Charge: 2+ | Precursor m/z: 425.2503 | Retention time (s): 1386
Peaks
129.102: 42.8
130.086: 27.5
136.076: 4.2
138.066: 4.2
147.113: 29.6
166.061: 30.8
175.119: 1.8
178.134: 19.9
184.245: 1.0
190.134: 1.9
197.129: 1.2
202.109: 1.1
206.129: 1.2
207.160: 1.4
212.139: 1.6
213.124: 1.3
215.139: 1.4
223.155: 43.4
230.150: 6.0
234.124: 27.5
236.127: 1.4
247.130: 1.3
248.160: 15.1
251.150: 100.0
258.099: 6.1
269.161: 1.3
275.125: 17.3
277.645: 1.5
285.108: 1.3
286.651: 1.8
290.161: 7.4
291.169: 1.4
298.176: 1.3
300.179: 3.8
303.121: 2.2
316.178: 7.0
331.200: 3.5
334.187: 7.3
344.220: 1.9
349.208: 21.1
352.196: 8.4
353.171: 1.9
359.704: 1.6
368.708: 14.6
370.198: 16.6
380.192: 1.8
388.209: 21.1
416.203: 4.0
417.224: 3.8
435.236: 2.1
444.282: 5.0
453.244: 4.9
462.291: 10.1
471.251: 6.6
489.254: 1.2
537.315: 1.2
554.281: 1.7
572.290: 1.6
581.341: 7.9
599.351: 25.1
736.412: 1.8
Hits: {"HLHLTTK": "70%"}
Observed mass: 848.486 Da
Annotated peaks: y1-H2O 129.10; y1-NH3 130.09; y1 147.11; int(LT-H2O) 197.13; int(LT) 215.14; a2 223.16; y2-H2O 230.15; y2 248.16; b2 251.15; y5 2+ 300.18; y3-H2O 331.20; y3 349.21; b6 2+ 352.20; b3-H2O 370.20; b3 388.21; y4-H2O 444.28; int(HLTT) 453.24; y4 462.29; y5-H2O 581.34; y5 599.35

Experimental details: Proteins were cut into peptides with trypsin. Instrument | Q Exactive.